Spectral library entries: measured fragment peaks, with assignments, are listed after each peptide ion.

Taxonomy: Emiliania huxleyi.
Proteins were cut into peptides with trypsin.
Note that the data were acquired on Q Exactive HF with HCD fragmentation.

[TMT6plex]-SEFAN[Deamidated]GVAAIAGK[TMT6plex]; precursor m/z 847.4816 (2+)
110.072(0.036)
120.081(0.080) = F immonium
136.076(0.093)
141.102(0.023)
169.097(0.025)
173.150(0.075)
175.119(0.095)
176.160(0.087)
186.153(0.066)
188.160(0.105)
211.144(0.024)
229.167(0.046)
230.170(1.000) = whole tag
247.197(0.031)
248.181(0.114)
273.213(0.057)
287.192(0.032)
289.207(0.097) = a1
299.172(0.026) = internal-GVAA
299.192(0.028)
301.208(0.045)
301.244(0.024)
315.260(0.025)
317.203(0.187) = b1
329.239(0.028)
331.218(0.064)
343.254(0.030)
358.228(0.051)
359.213(0.041)
376.276(0.231) = y1
416.234(0.027)
418.250(0.113) = a2
428.235(0.034) = b2-H2O
433.298(0.286) = y2
443.318(0.030)
446.245(0.370) = b2
447.313(0.025)
471.313(0.040)
473.329(0.024)
500.817(0.024)
504.335(0.255) = y3
545.276(0.026)
565.319(0.119) = a3
593.313(0.222) = b3
617.419(0.077) = y4
620.354(0.034)
621.356(0.114)
636.355(0.051) = a4
656.418(0.023)
657.413(0.024)
664.351(0.164) = b4
682.361(0.032)
688.455(0.063) = y5
708.340(0.030)
759.494(0.089) = y6
779.378(0.349) = b5
808.403(0.028) = a6
836.399(0.074) = b6
907.473(0.027) = a7
915.583(0.206) = y8
935.466(0.048) = b7
1006.506(0.050) = b8
1030.608(0.057) = y9
1077.544(0.048) = b9
Estimated probability: 99%

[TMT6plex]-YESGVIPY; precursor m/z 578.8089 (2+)
116.071(0.010)
120.081(0.012)
136.076(0.024) = Y immonium
165.055(0.011)
173.150(0.017)
182.081(0.056) = y1
183.149(0.011)
186.153(0.017)
188.160(0.014)
230.170(0.252) = whole tag
233.129(0.038)
279.134(1.000) = y2
280.220(0.013)
365.239(0.046) = a1
393.234(0.072) = b1
472.795(0.067)
480.257(0.010)
494.282(0.032) = a2
522.276(0.089) = b2
581.312(0.019) = a3
591.297(0.017) = b3-H2O
609.308(0.107) = b3
638.335(0.039) = a4
648.319(0.052) = b4-H2O
666.330(0.351) = b4
719.393(0.012)
737.403(0.135) = a5
765.398(0.097) = b5
878.482(0.012) = b6
Estimated probability: 99%